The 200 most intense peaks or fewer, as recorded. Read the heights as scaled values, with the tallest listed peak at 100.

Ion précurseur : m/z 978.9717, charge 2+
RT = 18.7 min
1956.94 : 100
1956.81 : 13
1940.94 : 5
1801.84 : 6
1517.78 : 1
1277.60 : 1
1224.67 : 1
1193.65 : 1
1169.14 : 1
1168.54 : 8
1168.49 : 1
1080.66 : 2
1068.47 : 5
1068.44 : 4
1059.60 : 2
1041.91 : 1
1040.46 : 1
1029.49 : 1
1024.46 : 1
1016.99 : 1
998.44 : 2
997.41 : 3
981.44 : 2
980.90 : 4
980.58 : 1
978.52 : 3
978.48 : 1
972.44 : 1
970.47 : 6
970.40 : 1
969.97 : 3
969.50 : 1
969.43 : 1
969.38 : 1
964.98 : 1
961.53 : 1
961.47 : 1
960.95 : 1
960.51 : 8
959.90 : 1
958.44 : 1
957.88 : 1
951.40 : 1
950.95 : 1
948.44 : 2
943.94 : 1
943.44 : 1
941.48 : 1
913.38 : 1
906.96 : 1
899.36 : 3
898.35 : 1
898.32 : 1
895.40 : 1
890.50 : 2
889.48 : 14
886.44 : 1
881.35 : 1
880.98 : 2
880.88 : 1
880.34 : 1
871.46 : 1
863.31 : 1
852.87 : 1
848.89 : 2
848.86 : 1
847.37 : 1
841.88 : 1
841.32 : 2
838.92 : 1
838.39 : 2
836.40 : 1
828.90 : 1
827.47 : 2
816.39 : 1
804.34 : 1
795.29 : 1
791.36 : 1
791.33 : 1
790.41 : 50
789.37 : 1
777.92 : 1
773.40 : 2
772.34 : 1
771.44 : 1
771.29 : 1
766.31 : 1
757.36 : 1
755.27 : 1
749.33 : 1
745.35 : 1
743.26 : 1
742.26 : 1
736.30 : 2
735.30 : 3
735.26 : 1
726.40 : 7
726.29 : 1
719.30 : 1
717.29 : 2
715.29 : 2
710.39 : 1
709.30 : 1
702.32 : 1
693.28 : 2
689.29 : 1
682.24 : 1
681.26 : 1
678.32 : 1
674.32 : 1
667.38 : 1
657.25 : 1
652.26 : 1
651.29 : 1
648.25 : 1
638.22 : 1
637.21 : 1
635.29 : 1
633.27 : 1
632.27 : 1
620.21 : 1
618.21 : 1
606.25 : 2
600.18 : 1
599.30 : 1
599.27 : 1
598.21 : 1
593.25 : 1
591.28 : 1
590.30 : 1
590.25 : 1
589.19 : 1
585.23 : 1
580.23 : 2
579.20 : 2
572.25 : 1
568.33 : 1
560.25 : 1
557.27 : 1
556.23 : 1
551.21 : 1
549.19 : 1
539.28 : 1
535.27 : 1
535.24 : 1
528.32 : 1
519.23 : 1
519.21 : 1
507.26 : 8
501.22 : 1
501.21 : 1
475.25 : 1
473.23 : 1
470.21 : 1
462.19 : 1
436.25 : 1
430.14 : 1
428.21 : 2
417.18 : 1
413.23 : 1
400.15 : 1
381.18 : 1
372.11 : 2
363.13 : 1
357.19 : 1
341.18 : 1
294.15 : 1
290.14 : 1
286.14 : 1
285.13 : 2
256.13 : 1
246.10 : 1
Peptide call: GVGSW[+31.9898]SEYVAVPSVNVM[+15.9949]K
P(correct): 85%
Other candidates: none close
Chemical formula: C86H133N21O29S
Calculated mass: 1955.9299 Da
Share of listed intensity explained: 52%
Protein's organism: Akkermansia muciniphila
Observed mass: 1955.929 Da
Assignments:
294.15: y2+
462.19: internal-VGSW[+31.9898]
501.21: b5-H2O+
507.26: y4+
519.21: b5+
598.21: internal-W[+31.9898]SEY
606.25: b6+
717.29: b7-H2O+
735.30: b7+
736.30: b7+ isotope
790.41: y7+
828.90: y14++
871.46: y8-H2O+
880.34: b8-H2O+
889.48: y8+
898.35: b8+
960.51: y9+
969.43: a9+
969.97: prec-H2O++
970.47: prec-NH3++
997.41: b9+
1040.46: a10+
1059.60: y10+
1068.47: b10+
1956.94: prec+

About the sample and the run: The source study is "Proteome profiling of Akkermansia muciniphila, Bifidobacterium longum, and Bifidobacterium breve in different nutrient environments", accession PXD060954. Organism(s): Akkermansia muciniphila ATCC BAA-835. Sample details: strain: ATCC BAA-835; treatment: monoculture; medium: BHI base medium; material: cell pellet; time: 24 h. Digestion of the proteins employed trypsin. Instrument | timsTOF Pro.